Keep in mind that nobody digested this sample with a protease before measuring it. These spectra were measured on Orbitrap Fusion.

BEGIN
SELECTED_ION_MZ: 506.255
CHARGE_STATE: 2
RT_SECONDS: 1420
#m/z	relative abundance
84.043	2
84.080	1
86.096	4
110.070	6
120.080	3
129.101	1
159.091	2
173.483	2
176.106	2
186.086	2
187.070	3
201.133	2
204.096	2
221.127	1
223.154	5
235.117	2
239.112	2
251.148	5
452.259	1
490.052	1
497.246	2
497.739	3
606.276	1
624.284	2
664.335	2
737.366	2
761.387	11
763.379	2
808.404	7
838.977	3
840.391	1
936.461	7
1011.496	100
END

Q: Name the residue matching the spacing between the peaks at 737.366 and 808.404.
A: Observed difference: 71.038. Matching residue: alanine (A). Residue mass: 71.037.

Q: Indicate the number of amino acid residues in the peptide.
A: The peptide is 9 residues long.

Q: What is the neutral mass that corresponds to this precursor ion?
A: Mass (neutral) 1010.495 Da, computed as (m/z − 1.00728) × 2.

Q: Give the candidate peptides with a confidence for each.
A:
  FTHTHLAQG	99%

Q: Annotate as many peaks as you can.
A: 84.043 is imm Q-NH3, 86.096 is imm L/I, 110.070 is imm H, 120.080 is imm F, 186.086 is y2-H2O, 187.070 is y2-NH3, 204.096 is y2, 221.127 is a2, 497.246 is prec-H2O(2+), 497.739 is prec-NH3(2+), 606.276 is b5-H2O, 624.284 is b5, 737.366 is b6, 763.379 is y7, 808.404 is b7, 936.461 is b8, 1011.496 is prec

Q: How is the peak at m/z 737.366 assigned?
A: The ion b6 gives the peak at m/z 737.366; it corresponds to the first 6 residues (FTHTHL), charge 1+.